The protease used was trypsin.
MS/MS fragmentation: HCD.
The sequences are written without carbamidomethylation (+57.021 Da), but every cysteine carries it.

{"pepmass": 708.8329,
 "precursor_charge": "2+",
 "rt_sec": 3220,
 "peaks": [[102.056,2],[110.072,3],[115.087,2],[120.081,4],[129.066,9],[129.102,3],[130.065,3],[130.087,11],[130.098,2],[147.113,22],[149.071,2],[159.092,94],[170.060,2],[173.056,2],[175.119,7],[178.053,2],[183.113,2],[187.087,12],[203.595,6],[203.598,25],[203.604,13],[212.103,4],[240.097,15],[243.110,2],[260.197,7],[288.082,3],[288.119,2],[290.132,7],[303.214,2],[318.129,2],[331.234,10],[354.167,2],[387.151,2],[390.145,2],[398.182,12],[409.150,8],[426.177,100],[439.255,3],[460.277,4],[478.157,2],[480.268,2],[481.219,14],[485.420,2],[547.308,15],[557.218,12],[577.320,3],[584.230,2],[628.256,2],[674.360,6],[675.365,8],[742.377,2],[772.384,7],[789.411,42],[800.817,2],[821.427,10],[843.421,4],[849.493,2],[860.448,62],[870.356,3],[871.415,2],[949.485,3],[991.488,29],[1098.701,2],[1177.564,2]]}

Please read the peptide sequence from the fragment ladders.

With a charge of 2+, the precursor at m/z 708.8329 amounts to 1415.651 Da as a neutral molecule.

y series, C-terminal end first, starting from the mass of water plus a proton (19.018):
y1 147.113: +128.095 = K
y2 260.197: +113.084 = L/I
y3 331.234: +71.037 = A
y4 460.277: +129.043 = E
y5 547.308: +87.031 = S
y6 675.365: +128.057 = Q
y7 789.411: +114.046 = N
y8 860.448: +71.037 = A
y9 991.488: +131.040 = M
y10 1177.564: +186.076 = W
The whole peptide (MH+) lies 239.09 above the last y ion, matching an unassigned stretch

The b series is read from the N-terminus and starts from a proton (1.007):
b? 240.097: +239.090 = an unassigned stretch
b? 426.177: +186.080 = W
b? 557.218: +131.041 = M
b? 628.256: +71.038 = A
b? 870.356: +242.100 = a gap consistent with N + Q

These steps get as far as (239.090 Da)WMANQSEALK, leaving the gaps open. Leu and Ile weigh the same, so both are written L.

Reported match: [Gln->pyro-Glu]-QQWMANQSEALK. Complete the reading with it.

239.090 = [Gln->pyro-Glu]-QQ (calculated 239.091)
Calculated mass 1415.650 Da; observed 1415.651 Da.

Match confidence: 0.99
Fragment matches: {"102.056": "Imm-E", "129.102": "y1-H2O", "130.087": "y1-NH3", "147.113": "y1", "159.092": "Imm-W", "212.103": "a2", "240.097": "b2", "243.110": "NQ internal", "260.197": "y2", "288.119": "SEA internal", "290.132": "WM-CO internal", "318.129": "WM internal", "331.234": "y3", "398.182": "a3", "409.150": "b3-NH3", "426.177": "b3", "460.277": "y4", "547.308": "y5", "557.218": "b4", "628.256": "b5", "675.365": "y6", "772.384": "y7-NH3", "789.411": "y7", "843.421": "y8-NH3", "860.448": "y8", "870.356": "b7", "991.488": "y9", "1177.564": "y10"}